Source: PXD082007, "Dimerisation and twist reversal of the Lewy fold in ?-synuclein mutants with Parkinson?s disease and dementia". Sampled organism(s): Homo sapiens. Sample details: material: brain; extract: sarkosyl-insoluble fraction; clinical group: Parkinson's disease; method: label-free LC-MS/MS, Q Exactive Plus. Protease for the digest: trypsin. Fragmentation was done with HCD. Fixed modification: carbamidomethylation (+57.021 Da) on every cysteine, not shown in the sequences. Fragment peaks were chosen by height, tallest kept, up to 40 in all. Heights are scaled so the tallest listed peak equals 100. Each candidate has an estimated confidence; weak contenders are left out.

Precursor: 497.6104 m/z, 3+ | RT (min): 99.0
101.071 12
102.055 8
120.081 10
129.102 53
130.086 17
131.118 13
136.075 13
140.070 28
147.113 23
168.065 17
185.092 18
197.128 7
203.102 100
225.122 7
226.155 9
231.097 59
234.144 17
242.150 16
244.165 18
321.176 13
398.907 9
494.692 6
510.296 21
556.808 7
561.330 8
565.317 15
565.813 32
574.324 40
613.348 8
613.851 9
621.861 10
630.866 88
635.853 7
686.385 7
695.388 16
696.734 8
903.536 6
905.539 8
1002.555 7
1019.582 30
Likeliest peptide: TELQNTLRTLSSK, 99%
Monoisotopic mass: 1489.8100 Da; Error: -0.4 ppm; Share of listed intensity explained: 74%; Bond coverage: 8 of 12; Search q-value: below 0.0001; Protein match: Oxysterol-binding protein 1 (OSBP, P22059); Position in protein: 205-217; Organism: Homo sapiens
Peak assignments: 203.102 [a2], 630.866 [y11(2+)], 231.097 [b2], 129.102 [y1-18], 574.324 [y10(2+)], 565.813 [y10-17(2+)], 1019.582 [y9], 147.113 [y1], 510.296 [y9(2+)], 234.144 [y2], 130.086 [y1-17], 242.150 [internal LQ], 695.388 [y12(2+)], 565.317 [y10-18(2+)], 321.176 [y3], 101.071 [Imm-Q], 621.861 [y11-18(2+)], 905.539 [y8], 102.055 [Imm-E], 686.385 [y12-18(2+)], 1002.555 [y9-17]